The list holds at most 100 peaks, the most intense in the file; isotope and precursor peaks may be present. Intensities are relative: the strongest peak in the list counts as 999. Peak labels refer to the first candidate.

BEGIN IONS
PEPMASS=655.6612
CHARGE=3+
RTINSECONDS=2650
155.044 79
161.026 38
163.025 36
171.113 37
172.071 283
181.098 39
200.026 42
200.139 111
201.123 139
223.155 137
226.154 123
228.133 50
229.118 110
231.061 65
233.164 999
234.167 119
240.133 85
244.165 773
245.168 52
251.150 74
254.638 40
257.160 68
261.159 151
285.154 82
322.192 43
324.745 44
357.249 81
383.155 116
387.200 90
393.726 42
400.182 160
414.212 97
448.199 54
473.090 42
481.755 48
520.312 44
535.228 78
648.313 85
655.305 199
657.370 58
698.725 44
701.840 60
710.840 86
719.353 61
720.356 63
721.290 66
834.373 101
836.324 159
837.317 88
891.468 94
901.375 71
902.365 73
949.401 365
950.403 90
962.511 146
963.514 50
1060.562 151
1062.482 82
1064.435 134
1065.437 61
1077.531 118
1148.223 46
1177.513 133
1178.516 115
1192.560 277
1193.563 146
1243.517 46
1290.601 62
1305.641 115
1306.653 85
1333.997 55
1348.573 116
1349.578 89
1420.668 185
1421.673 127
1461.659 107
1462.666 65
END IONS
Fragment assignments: y2 +PK 244.165; y3 +I 357.249; y4 +Y 520.312; y5 +H 657.370; y7 +SF 891.468; y8 +A 962.511; y8++ 481.755; y9 +D 1077.531; y10 +D 1192.560; y11 +I 1305.641; y12 +D 1420.668; y12++ 710.840; b2 +FI 261.159; y2-H2O 226.154; y12-H2O++ 701.840; b4-H2O 414.212; b12-H2O 1290.601; a2 233.164; internal IG 171.113; internal GN 172.071; internal NI-CO 200.139; internal ID-CO 201.123; internal NI 228.133; internal ID 229.118; internal DD 231.061; internal IGN 285.154; internal GNID 400.182; internal FHY 448.199; internal SFHY 535.228; a2 M+1 234.167; y2 M+1 245.168; y8 M+1 963.514; y10 M+1 1193.563; y11 M+1 1306.653; y12 M+1 1421.673
ID: FIGNIDIDDASFHYIPK
Match confidence: very strong
Other contenders: n/a
Elemental formula: C92H133N21O27; Theoretical neutral mass: 1963.9680 Da; Explained intensity: 59%; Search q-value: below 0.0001; Species: Flavobacterium johnsoniae; Measured neutral mass: 1963.962 Da; Residues whose order the peaks leave open: F1-I2, G3-I5, S11-F12, P16-K17

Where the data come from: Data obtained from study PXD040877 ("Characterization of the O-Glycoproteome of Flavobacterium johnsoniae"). In terms of species, the sample is from Flavobacterium johnsoniae UW101. Conditions of this sample: strain: UW101; extract: SDS-PAGE gel bands, trypsin digest. Enzyme used for proteolysis: trypsin. Instrument | Orbitrap Fusion Lumos.